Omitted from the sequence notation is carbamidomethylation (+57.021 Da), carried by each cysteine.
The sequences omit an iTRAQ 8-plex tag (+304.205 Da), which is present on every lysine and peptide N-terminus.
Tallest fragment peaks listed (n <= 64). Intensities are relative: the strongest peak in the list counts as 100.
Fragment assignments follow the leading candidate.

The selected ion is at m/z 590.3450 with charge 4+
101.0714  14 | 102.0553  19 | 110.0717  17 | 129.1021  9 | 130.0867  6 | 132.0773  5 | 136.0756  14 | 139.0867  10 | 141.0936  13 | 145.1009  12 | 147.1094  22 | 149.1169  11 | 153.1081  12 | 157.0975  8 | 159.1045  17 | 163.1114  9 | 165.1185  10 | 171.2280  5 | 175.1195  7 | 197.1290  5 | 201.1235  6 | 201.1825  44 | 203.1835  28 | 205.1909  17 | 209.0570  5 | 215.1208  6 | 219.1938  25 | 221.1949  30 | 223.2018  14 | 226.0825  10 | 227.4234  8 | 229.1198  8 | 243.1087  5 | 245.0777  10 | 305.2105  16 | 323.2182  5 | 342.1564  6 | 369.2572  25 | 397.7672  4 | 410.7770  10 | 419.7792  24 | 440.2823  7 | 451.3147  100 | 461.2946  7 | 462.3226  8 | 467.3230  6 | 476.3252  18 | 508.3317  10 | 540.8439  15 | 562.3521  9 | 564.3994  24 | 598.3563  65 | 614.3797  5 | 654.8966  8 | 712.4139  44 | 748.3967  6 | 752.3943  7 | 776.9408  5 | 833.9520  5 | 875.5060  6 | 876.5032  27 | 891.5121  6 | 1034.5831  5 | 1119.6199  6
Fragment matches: 451.31: y1, 564.40: y2, 369.26: b1(2+), 419.78: b2(2+), 476.33: b3(2+), 540.84: b4(2+), 598.36: b5(2+), 654.90: b6(2+), 712.41: b7(2+), 776.94: b8(2+), 833.95: b9(2+), 752.39: y10-NH3(2+), 410.78: b2-H2O(2+), 467.32: b3-H2O(2+), 101.07: imm(Q), 102.06: imm(E), 305.21: tag ion
Rank 1: KTIEDLDENQLK
P(correct): 99%
Not ruled out: none in contention
Modified residues: only the fixed ones | Chemical formula: C82[13C]21H176N25[15N]3O33 | Precursor error: -2.6 ppm | From protein: Sugar phosphate phosphatase (ARMT1, A0A8C2RVX4) | Location: 173-184

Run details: Species: Capra hircus. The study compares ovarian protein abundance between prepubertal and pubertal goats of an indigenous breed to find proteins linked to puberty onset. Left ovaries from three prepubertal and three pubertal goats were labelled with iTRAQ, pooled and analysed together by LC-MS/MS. Sample details: strain: Anhui white goat; material: ovary; itraq mix: prepubertal and pubertal ovaries. Protease used: trypsin. The mass spectrometer used for acquisition was Q Exactive HF.